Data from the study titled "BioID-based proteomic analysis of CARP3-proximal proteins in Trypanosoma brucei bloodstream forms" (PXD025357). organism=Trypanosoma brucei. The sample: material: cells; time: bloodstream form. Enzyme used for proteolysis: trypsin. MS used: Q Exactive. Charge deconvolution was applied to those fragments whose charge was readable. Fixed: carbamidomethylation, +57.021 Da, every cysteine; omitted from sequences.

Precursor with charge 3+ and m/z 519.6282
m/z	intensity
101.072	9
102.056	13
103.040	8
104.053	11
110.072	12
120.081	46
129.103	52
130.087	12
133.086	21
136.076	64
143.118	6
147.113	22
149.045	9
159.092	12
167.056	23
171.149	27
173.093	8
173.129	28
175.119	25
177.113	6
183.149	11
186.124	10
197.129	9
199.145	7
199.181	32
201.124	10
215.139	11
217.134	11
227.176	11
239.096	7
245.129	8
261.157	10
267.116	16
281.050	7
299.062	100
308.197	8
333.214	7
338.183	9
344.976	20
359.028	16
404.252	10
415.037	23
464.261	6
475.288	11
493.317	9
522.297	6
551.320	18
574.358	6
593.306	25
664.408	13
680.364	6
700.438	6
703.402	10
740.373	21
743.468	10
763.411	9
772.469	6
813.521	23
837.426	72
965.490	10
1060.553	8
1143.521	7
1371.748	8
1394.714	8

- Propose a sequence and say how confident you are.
  GKPPIVDGELFASVK
Conf.: very strong
Alternatives: nothing close

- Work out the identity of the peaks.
  102.056 → E immonium
120.081 → F immonium
129.103 → y1-H2O
130.087 → y1-NH3
133.086 → b3-H2O++
147.113 → y1
186.124 → b2
333.214 → y3
404.252 → y4
493.317 → b5
551.320 → y5
664.408 → y6
965.490 → y9
1371.748 → y13

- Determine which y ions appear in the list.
  y1, y3, y4, y5, y6, y9 and y13.

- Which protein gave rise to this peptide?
  Nuclear migration protein nudC (Tb07.5F10.150, Q57UQ9), residues 179 to 193.

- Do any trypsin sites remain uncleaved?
  None present.